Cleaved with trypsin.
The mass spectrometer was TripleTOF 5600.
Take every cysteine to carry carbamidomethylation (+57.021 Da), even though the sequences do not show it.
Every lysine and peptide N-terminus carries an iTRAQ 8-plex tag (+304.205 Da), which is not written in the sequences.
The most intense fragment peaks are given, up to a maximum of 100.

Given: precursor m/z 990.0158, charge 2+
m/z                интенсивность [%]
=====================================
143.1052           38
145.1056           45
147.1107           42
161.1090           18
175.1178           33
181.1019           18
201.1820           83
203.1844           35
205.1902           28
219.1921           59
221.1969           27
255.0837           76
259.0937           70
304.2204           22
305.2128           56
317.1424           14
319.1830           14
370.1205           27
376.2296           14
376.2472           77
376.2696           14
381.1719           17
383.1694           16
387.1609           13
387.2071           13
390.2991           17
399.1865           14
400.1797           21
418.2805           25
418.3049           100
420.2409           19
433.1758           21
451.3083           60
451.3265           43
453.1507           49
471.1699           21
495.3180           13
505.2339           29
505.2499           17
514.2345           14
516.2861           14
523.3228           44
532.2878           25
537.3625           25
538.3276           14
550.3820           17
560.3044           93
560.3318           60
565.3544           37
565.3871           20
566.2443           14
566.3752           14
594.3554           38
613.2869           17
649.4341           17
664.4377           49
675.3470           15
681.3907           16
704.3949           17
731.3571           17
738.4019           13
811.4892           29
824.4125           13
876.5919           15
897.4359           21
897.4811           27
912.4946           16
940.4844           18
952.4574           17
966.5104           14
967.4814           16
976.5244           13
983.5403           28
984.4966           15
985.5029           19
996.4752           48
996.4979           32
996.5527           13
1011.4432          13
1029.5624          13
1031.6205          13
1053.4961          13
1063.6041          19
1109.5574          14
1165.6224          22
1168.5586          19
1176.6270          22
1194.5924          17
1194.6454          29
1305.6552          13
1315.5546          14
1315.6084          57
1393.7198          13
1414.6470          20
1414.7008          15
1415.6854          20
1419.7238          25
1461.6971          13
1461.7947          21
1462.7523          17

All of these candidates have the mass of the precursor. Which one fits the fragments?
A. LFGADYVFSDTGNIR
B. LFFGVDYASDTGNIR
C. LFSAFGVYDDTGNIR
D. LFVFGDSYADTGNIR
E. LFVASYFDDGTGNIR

The answer is D. How many b and y ions does each candidate match? 7 for A, 9 for B, 7 for C, 12 for D and 8 for E.

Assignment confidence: 0.99
Peak labels:
- 418.3049: b1
- 560.3044: y5
- 1315.6084: y12
- 305.2128: intact tag
- 664.4377: b3
- 996.4752: y9
- 565.3544: b2
- 175.1178: y1
- 811.4892: b4
- 983.5403: b6
- 537.3625: a2
- 1419.7238: b10
- 1414.6470: y13
- 390.2991: a1
- 675.3470: y6